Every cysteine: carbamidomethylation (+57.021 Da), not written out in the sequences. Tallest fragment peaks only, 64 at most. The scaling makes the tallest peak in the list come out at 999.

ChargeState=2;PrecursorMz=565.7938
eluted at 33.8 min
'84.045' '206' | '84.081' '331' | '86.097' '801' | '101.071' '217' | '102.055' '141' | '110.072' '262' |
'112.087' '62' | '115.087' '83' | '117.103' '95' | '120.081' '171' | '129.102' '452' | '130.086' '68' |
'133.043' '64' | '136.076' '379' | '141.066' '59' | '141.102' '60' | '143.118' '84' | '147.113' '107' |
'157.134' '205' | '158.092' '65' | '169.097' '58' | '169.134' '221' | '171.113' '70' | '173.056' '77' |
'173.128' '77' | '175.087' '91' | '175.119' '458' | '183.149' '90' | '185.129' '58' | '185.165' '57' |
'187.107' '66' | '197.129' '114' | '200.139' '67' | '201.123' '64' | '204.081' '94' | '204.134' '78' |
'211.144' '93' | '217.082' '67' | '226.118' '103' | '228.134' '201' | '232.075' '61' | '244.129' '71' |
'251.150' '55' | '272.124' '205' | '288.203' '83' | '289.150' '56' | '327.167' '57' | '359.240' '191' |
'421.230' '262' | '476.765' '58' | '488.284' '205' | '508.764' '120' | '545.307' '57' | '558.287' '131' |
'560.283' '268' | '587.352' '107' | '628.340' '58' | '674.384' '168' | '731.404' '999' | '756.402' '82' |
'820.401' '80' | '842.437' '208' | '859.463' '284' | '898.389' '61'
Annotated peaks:
84.05: imm(E-H2O)
86.10: imm(L/I)
101.07: imm(Q)
102.06: imm(E)
112.09: imm(R-NH3)
157.13: int AL-CO
158.09: y1-NH3
169.10: int SV-H2O
173.06: b2
175.12: y1
185.13: int AL
187.11: int SV
200.14: int VQ-CO
228.13: int VQ
244.13: a3
272.12: b3
288.20: y2
359.24: y3
421.23: y8-H2O++
488.28: y4
587.35: y5
674.38: y6
731.40: y7
842.44: y8-NH3
859.46: y8
First choice: GDVQGSVEALR (prob. 0.99)
PTMs: none | Calculated mass: 1129.5728 Da | Error: +0.3 ppm | Bonds covered: 9 of 10 | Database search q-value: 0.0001 | Observed mass: 1129.573 Da

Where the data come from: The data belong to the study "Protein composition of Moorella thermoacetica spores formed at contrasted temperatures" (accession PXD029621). The sample was taken from Moorella thermoacetica ATCC 39073. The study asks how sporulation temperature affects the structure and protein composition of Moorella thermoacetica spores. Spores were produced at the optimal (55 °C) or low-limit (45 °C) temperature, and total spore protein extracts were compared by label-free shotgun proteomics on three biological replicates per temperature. Recorded for this sample: strain: ATCC 39073; material: spores; treatment: sporulation at 55 °C; medium: meat liver agar; extract: total spore protein extract. Enzymatic digestion was performed using trypsin. Spectra from Exactive Plus, fragmentation method HCD.